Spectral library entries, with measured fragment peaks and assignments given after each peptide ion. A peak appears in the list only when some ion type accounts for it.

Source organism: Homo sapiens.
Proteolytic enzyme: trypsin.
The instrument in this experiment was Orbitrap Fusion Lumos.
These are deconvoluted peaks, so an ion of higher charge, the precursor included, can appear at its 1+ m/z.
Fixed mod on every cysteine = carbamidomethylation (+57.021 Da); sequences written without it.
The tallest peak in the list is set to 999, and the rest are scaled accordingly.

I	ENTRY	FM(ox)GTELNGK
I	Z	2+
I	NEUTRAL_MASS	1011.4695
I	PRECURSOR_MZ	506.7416
# ProductMz,Abund,label
84.044,41,immonium E-H2O
84.080,133,immonium K-NH3
86.096,137,immonium L/I
87.056,47,immonium N
102.055,65,immonium E
120.081,999,immonium F
129.102,234,y_1-H2O+
130.086,101,y_1-NH3+
147.113,137,y_1+
204.135,169,y_2+
231.113,222,b_2-CH4SO+
288.120,88,internal GTE
295.112,70,b_2+
301.151,110,y_3-NH3+
318.178,209,y_3+
431.262,134,y_4+
433.213,52,y_8++
560.304,93,y_5+
701.352,106,y_7-NH3+
718.377,561,y_7+
801.410,262,y_8-CH4SO+
Confidence in the match: 99%